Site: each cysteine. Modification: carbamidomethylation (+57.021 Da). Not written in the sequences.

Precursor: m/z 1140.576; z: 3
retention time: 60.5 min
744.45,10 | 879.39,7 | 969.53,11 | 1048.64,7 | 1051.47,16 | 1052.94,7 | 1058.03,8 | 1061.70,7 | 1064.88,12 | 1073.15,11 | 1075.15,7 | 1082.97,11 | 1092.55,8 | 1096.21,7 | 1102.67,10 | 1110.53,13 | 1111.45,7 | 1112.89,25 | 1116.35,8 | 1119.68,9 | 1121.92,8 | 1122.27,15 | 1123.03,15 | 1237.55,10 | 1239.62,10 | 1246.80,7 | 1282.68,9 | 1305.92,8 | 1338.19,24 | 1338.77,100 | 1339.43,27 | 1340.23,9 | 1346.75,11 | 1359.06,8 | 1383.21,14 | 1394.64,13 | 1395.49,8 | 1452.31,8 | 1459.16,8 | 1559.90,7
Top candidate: TLSSLELPSSLPVASGQSVYPLDGGSSSENQRR at M+1, probability 0.30; else TLSSLELPSSLPVASGQSVYPLDGGSSSEN[+0.9840]QRR, probability 0.10; else TLSSLELPSSLPVASGQ[+0.9840]SVYPLDGGSSSENQRR, probability 0.10; else TLSSLELPSSLPVASGQSVYPLDGGSSSENQ[+0.9840]RR, probability 0.05
Ion assignments, taking the likeliest candidate: 1338.19 y(26)++, 1110.53 b(11)-H2O, 1394.64 y(27)++, 744.45 b(7), 1058.03 b(21)++, 1459.16 y(28)++, 1359.06 b(28)++, 1111.45 b(11)-H2O 13C

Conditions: Material from Arabidopsis thaliana was analysed. Recorded for this sample: strain: Col-0; material: seedlings; time: 12 days growth; extract: Strep-Tactin affinity purification of TST-AGO1 complexes. Enzymatic digestion was performed using trypsin. Recorded with CID fragmentation (instrument: Orbitrap Fusion). Fragment masses are of low resolution, good to about 0.5 m/z.